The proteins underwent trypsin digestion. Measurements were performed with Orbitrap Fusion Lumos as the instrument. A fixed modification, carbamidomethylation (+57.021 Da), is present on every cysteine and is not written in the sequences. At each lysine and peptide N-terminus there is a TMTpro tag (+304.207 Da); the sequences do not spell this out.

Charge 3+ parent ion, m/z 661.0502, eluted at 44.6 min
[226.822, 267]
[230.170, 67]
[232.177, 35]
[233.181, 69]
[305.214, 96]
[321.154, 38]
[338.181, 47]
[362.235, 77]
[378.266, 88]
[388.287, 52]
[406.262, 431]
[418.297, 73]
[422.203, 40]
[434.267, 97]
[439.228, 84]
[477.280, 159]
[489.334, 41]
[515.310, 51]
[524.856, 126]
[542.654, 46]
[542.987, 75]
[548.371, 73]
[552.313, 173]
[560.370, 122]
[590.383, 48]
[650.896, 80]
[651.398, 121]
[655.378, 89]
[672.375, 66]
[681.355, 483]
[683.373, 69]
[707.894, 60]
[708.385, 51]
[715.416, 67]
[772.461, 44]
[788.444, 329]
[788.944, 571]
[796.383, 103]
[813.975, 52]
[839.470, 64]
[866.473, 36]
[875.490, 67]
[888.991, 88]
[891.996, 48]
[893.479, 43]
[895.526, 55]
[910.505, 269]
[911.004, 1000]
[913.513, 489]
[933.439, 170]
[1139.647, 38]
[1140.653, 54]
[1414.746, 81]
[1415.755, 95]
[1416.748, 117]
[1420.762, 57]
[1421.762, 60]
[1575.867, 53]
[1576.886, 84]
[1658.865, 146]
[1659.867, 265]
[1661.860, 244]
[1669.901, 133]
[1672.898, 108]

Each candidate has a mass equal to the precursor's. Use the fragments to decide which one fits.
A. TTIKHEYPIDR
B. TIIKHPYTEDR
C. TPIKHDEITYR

Best fit: C
Matched b and y ions by option: 3 for A, 3 for B and 13 for C.

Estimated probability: 0.99
Ion assignments:
305.21 → whole tag
321.15 → y2-NH3
338.18 → y2
378.27 → a1
406.26 → b1
422.20 → y3-NH3
439.23 → y3
524.86 → b4^2+
552.31 → y4
650.90 → b6^2+
651.40 → b6^2+ isotope
655.38 → precursor-NH3^3+
681.36 → y5
683.37 → y8^2+
715.42 → b7^2+
788.44 → y10^2+
788.94 → y10^2+ isotope
796.38 → y6
813.98 → b9-NH3^2+
895.53 → int(PIKHD)
933.44 → y7
1575.87 → y10